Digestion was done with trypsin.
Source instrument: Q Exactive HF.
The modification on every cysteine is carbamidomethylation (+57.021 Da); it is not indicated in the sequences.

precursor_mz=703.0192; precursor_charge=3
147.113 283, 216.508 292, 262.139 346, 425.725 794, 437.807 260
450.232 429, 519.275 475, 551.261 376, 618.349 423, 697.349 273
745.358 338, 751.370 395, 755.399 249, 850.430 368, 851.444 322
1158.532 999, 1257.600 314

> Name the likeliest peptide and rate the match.
1. VKEHQEVVGSDGSHVGTVDK (confidence 99%)

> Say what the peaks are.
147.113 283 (y1+), 216.508 292 (?), 262.139 346 (y2+), 425.725 794 (b7++), 437.807 260 (?)
450.232 429 (y9++), 519.275 475 (y5+), 551.261 376 (y11++), 618.349 423 (y6+), 697.349 273 (p-NH3+++)
745.358 338 (b14++), 751.370 395 (b6+), 755.399 249 (y7+), 850.430 368 (b7+), 851.444 322 (?)
1158.532 999 (y12+), 1257.600 314 (y13+)

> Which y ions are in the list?
y1, y2, y5, y6, y7, y9, y11, y12 and y13.

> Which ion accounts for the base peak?
Peak m/z 1158.532 -> y12+: the last 12 residues (GSDGSHVGTVDK), charge 1+.

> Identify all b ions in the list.
b6, b7 and b14.

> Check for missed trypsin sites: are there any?
1 found, after K2.